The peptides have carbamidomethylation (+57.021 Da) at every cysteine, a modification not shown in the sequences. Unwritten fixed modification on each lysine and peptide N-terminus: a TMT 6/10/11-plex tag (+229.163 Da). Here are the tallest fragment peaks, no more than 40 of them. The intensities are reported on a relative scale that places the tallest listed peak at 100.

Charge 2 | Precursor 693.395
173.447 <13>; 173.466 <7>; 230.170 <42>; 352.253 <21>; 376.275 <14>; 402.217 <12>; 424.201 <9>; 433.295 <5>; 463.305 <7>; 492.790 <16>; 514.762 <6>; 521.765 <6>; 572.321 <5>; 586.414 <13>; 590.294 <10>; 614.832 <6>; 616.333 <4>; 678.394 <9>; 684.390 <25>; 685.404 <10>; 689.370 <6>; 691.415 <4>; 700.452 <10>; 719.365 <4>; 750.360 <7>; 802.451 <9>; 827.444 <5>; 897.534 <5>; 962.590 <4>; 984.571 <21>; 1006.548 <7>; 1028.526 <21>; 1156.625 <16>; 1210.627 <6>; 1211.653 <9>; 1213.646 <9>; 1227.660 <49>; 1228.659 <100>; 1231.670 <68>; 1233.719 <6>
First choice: no confident match
Measured neutral mass: 1384.775 Da

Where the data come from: Sample origin: Arabidopsis thaliana. Liquid nitrogen grinding, urea lysis, TCA precipitation, trypsin digestion, TMT 6-plex labelling, high pH RP-HPLC into 18 fractions, nanoLC-MS/MS on Q Exactive with EASY-nLC 1000. The sample was digested using trypsin. The instrument was Q Exactive, and the fragmentation method was HCD.